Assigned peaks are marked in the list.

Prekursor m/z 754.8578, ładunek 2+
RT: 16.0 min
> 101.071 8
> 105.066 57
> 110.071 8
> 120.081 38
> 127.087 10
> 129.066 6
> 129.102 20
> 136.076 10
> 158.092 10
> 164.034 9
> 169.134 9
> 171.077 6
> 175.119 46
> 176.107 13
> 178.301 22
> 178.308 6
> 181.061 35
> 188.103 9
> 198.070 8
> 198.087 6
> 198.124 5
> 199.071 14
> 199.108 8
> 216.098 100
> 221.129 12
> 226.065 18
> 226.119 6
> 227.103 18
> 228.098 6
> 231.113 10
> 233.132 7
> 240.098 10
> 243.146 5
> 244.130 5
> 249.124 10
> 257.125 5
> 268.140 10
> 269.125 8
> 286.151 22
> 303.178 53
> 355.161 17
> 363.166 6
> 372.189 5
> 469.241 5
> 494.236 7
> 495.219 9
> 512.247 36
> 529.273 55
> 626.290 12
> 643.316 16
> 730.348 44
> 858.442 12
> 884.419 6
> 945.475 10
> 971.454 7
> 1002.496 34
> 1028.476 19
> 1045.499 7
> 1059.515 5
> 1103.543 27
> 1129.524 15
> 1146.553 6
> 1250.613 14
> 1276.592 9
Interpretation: none found
Precursor neutral mass: 1507.701 Da

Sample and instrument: Taxon: Scylla paramamosain. The protein sample was treated with trypsin for digestion. Setup: Orbitrap Fusion Lumos, HCD.